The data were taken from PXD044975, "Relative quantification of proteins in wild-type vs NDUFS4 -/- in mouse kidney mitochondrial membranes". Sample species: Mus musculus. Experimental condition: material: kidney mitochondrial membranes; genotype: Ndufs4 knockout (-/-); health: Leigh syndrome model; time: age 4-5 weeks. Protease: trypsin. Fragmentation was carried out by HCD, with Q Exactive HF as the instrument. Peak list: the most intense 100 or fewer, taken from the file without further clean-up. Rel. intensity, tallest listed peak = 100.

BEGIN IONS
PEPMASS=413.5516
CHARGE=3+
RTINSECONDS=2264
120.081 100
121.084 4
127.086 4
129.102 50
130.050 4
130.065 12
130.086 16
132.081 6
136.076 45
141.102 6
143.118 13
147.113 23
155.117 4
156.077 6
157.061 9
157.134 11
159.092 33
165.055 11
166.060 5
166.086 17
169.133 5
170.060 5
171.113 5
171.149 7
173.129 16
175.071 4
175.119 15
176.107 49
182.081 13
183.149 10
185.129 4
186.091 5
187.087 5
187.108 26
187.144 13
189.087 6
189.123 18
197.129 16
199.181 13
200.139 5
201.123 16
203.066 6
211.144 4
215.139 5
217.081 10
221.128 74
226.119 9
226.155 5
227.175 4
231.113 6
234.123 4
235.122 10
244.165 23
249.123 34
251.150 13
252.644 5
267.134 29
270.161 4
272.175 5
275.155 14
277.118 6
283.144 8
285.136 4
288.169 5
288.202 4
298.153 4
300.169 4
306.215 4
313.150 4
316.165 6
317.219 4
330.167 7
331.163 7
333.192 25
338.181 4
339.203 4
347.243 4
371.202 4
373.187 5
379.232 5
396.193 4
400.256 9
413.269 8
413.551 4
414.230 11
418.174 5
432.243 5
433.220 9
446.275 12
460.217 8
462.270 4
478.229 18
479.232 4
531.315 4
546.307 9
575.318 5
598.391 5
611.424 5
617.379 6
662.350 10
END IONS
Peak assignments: imm. F = 120.08; imm. F iso1 = 121.08; y1-H2O = 129.10; y1-NH3 = 130.09; y1 = 147.11; imm. W = 159.09; b3^2+ = 166.09; a2 = 175.07; b2 = 203.07; b3-H2O = 313.15; y2-NH3 = 316.17; int SEL = 330.17; b3 = 331.16; y2 = 333.19; prec^3+ = 413.55; y3 = 446.28; b4-H2O = 460.22; int KFVS = 462.27; b4 = 478.23; b4 iso1 = 479.23; y4 = 575.32; y5 = 662.35
Peptide call: SDKFVSELWK (almost certain)
Modifications: none | Elemental formula: C58H87N13O17 | Calculated monoisotopic mass: 1237.6343 Da | Precursor mass error: -1.1 ppm | Intensity explained: 32% | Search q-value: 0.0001 | Source protein: Myosin-9 (Myh9, Q8VDD5) | Protein positions: 604-613 | Species: Mus musculus | Precursor neutral mass: 1237.633 Da | Stretches of unproven order: S1-D2